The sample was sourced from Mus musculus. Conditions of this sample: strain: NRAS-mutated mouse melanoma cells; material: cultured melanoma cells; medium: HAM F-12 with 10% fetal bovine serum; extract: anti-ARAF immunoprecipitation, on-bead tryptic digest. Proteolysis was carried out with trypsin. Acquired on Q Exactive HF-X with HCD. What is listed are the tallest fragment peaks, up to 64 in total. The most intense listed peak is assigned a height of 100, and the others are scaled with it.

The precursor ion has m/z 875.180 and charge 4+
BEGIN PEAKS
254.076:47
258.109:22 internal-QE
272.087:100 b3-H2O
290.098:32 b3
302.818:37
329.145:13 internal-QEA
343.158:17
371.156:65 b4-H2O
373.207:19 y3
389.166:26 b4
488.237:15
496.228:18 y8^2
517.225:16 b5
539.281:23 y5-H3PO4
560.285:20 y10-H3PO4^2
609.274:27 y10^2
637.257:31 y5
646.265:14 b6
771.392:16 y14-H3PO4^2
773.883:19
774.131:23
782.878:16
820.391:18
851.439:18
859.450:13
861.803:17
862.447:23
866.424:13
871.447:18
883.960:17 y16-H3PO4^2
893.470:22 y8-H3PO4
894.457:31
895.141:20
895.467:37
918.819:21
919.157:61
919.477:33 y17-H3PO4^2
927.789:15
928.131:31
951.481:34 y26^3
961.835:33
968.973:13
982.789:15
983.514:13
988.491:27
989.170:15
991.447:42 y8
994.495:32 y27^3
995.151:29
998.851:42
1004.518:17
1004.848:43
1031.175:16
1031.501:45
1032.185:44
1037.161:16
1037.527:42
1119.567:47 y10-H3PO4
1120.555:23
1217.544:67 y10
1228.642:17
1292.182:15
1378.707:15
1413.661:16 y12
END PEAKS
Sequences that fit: {"DSSVQEATSTSDILKAPKPEPVPEPKEPS[Phospho]PEK": "high, 90%"}
Modified residues: phosphorylation on S29
Monoisotopic mass: 3496.6862 Da
Matched intensity: 43%
Cleavages seen: 9 of 31
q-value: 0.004
Protein's organism: Mus musculus
Precursor neutral mass: 3496.691 Da